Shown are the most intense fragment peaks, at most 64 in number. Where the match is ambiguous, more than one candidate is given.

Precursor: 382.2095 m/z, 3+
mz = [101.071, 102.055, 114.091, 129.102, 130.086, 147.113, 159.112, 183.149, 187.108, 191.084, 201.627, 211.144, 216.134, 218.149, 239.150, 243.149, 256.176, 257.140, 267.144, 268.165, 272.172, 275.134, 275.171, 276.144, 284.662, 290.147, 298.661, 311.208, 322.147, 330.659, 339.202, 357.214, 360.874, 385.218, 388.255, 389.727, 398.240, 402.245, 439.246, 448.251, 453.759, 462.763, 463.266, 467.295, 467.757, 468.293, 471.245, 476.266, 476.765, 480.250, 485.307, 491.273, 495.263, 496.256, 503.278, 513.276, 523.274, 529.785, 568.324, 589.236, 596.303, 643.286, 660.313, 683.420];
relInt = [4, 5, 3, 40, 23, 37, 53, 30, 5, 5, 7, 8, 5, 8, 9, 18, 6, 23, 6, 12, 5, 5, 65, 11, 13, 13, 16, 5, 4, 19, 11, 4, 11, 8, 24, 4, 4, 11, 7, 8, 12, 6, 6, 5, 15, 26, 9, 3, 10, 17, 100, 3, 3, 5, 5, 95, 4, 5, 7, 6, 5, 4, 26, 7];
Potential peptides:
1. VREQM[+15.9949]PIGAK | firm, 99%
Modified residues: oxidation on M5
Elemental formula: C48H85N15O15S
Mass error: -0.3 ppm
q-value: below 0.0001
Peaks accounted for: 485.307 y5, 513.276 b4, 275.171 y3, 129.102 y1-H2O, 147.113 y1, 183.149 internal PI-CO, 660.313 b5, 388.255 y4, 130.086 y1-NH3, 257.140 b4 2+, 330.659 b5 2+, 268.165 internal PIG, 360.874 precursor-CH4SO 3+, 339.202 internal PIGA, 239.150 b2-NH3, 211.144 internal PI, 218.149 y2, 385.218 b3, 256.176 b2, 102.055 imm. E, 322.147 b5-NH3 2+, 101.071 imm. Q, 643.286 b5-NH3, 523.274 y9 2+, 495.263 b4-H2O, 491.273 y9-CH4SO 2+

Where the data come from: Digested with trypsin. MS2 spectra: HCD, acquired on Orbitrap Exploris 480.